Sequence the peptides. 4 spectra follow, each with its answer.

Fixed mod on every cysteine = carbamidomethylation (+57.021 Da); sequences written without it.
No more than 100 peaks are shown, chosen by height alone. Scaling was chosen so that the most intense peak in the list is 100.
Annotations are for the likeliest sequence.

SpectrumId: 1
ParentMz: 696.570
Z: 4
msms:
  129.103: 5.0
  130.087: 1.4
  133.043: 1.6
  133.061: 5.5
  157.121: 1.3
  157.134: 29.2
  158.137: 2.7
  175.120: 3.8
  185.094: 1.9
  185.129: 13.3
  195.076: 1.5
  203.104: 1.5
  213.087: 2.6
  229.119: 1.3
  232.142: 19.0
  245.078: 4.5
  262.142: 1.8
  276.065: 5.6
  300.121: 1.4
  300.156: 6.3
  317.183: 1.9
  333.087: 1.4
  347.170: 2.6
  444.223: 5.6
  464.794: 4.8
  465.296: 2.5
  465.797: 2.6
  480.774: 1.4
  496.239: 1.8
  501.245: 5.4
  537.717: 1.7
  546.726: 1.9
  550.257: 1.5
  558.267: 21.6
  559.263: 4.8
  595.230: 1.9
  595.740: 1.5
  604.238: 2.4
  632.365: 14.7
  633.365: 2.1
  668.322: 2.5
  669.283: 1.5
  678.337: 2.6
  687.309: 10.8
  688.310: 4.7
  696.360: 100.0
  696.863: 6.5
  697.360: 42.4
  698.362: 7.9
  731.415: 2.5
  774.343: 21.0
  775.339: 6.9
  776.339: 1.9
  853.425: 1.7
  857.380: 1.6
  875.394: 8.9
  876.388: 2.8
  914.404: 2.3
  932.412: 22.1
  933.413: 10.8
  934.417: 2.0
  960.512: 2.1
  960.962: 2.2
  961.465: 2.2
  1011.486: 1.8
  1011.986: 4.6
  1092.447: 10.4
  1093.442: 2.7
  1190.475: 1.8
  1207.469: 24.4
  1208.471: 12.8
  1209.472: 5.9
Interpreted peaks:
175.120,y1
203.104,a2
213.087,b2-H2O
300.121,b3-H2O
480.774,y8(2+)
731.415,y6
853.425,y14(2+)
960.512,y8
960.962,y16(2+)
961.465,y16(2+) M+1
1011.486,y17(2+)
1207.469,b11
1208.471,b11 M+1
1209.472,b11 M+2
Matches:
  ETSADEETSQEEKTEETQNSNLKR	90%
PTMs: none; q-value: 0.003

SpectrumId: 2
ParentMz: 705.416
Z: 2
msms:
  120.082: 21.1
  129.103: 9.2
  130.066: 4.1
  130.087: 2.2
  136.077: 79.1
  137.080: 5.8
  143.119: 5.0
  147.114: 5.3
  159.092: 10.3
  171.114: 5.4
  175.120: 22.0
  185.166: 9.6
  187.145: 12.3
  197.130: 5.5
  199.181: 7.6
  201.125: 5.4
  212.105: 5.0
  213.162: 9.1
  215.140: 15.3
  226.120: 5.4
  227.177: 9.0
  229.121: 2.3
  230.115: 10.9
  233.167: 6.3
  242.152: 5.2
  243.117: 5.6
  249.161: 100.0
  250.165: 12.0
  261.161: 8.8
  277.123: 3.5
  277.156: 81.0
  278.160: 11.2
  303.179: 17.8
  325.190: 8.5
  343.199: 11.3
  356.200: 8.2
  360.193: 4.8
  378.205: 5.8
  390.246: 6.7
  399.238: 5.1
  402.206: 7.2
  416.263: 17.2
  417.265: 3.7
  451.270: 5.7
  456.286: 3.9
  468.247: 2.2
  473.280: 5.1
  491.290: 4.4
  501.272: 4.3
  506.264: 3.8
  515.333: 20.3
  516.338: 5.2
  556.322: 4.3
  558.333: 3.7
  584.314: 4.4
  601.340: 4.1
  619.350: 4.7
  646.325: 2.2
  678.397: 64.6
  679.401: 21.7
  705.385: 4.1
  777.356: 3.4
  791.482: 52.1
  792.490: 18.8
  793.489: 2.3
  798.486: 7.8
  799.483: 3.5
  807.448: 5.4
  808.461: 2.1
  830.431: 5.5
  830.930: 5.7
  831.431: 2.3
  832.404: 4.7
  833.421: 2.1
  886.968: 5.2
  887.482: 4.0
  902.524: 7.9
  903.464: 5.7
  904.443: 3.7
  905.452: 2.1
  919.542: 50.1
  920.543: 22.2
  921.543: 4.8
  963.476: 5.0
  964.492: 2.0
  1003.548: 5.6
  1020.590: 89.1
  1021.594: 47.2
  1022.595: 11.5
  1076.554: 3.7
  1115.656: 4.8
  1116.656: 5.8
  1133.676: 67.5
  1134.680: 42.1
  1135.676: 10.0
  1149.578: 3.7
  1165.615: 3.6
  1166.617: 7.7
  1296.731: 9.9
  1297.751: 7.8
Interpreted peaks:
136.077,imm(Y)
137.080,imm(Y) M+1
143.119,int. LG-CO
171.114,int. LG
175.120,y1
185.166,int. VL-CO
187.145,int. LT-CO
197.130,int. LT-H2O
212.105,int. TQ-H2O
213.162,int. VL
215.140,int. LT
230.115,int. TQ
242.152,int. QL
249.161,a2
250.165,a2 M+1
277.156,b2
278.160,b2 M+1
303.179,y3
325.190,int. LTQ-H2O
343.199,int. LTQ
360.193,int. YLT-H2O
378.205,int. YLT
399.238,y4-NH3
416.263,y4
417.265,y4 M+1
456.286,int. LTQL
473.280,b4-H2O
491.290,b4
506.264,int. YLTQ
515.333,y5
516.338,y5 M+1
558.333,y10-H2O(2+)
601.340,b5-H2O
619.350,b5
678.397,y6
679.401,y6 M+1
791.482,y7
792.490,y7 M+1
793.489,y7 M+2
919.542,y8
920.543,y8 M+1
921.543,y8 M+2
1020.590,y9
1021.594,y9 M+1
1022.595,y9 M+2
1115.656,y10-H2O
1116.656,y10-NH3
1133.676,y10
1134.680,y10 M+1
1135.676,y10 M+2
1296.731,y11
Matches:
  IYLTQLYVLGAR	99%
PTMs: none; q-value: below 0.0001

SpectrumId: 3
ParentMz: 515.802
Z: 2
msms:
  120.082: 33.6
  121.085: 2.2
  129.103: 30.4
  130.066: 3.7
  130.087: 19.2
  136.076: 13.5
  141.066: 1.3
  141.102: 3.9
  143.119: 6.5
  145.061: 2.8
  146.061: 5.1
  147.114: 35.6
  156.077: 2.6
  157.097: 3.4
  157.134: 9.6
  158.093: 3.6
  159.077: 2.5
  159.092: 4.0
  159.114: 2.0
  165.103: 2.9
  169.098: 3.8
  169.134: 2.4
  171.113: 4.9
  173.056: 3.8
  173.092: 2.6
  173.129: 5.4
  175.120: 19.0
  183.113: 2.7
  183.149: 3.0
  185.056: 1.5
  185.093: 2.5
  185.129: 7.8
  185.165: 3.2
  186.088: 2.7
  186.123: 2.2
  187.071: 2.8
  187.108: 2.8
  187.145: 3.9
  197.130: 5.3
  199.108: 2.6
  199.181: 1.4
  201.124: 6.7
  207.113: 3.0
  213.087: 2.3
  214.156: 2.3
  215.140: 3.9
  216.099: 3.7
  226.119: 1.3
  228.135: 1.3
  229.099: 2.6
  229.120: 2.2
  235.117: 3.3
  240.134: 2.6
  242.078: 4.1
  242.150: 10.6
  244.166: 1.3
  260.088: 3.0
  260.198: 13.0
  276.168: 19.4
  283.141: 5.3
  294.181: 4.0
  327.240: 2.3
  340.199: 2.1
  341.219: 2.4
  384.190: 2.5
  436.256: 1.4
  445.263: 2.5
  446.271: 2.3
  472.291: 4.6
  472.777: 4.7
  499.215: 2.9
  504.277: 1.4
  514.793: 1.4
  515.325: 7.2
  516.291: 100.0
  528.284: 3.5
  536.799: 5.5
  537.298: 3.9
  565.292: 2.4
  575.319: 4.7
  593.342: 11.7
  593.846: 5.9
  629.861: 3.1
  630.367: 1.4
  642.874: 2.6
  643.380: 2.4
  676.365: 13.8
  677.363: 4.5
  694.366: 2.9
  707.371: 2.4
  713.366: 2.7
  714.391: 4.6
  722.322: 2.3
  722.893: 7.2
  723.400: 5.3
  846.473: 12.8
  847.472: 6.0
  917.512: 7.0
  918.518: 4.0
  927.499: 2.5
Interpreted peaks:
157.134,a2
158.093,y1-NH3
175.120,y1
185.129,b2
214.156,a3
242.150,b3
276.168,y2
504.277,y4
575.319,y5
676.365,y6
677.363,y6 M+1
846.473,y8
847.472,y8 M+1
917.512,y9
918.518,y9 M+1
Matches:
  IAGITALDTR	99%
PTMs: none; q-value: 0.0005

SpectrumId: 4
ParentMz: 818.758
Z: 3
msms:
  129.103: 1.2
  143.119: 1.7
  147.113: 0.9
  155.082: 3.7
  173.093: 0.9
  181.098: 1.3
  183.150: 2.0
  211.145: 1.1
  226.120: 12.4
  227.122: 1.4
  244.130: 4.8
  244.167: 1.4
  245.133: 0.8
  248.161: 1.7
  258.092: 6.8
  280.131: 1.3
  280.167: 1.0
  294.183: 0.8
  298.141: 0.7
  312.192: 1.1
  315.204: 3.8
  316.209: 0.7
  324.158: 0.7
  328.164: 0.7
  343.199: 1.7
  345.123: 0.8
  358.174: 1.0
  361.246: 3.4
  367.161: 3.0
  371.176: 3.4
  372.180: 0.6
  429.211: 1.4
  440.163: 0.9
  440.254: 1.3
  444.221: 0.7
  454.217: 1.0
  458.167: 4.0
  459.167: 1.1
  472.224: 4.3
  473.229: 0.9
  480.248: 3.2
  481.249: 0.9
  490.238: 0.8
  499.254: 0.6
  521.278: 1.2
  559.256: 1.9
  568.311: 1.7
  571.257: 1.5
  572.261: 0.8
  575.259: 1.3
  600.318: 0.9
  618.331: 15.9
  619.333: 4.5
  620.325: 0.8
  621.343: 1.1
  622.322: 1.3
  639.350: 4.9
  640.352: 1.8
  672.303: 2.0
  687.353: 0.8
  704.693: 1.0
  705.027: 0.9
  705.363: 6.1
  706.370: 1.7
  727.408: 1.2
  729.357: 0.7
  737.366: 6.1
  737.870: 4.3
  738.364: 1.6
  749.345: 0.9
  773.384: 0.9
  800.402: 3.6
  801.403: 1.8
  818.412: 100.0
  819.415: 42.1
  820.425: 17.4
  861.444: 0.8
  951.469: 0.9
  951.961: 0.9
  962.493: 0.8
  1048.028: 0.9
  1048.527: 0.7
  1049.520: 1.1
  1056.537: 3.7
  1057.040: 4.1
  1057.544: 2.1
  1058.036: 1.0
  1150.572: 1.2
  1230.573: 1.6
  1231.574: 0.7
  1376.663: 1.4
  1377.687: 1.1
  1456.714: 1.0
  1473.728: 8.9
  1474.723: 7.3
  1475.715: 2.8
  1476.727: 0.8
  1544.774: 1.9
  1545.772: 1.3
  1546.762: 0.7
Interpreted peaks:
129.103,y1-H2O
147.113,y1
155.082,b2-H2O
173.093,b2
226.120,b3-H2O
227.122,b3-H2O M+1
244.130,b3
244.167,y2
245.133,b3 M+1
294.183,int. PIT-H2O
312.192,int. PIT
315.204,a4
316.209,a4 M+1
324.158,int. PPE
328.164,int. QQA
343.199,b4
358.174,int. TQQ
429.211,int. TQQA
440.254,b5
568.311,int. PITQQ
639.350,int. PITQQA
640.352,int. PITQQA M+1
737.366,y14(2+)
737.870,y14(2+) M+1
861.444,y8
951.469,y18(2+)
962.493,y9
1048.028,y20-NH3(2+)
1048.527,y20-NH3(2+) M+1
1049.520,y10
1056.537,y20(2+)
1057.040,y20(2+) M+1
1057.544,y20(2+) M+2
1150.572,y11
1376.663,y13
1456.714,y14-NH3
1473.728,y14
1474.723,y14 M+1
1475.715,y14 M+2
1476.727,y14 M+3
1544.774,y15
1545.772,y15 M+1
1546.762,y15 M+2
Matches:
  ATAVPITQQAPPETSTNNSSSKPK	99%
PTMs: none; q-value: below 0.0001

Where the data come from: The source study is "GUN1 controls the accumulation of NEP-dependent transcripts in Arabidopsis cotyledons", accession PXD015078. Sample species: Arabidopsis thaliana. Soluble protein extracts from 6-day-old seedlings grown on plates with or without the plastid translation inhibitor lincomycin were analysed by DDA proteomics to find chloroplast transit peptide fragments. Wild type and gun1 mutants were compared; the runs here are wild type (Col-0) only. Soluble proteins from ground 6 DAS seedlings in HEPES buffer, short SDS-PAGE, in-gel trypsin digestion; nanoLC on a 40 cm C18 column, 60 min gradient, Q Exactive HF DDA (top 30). Proteins were subjected to digestion with trypsin.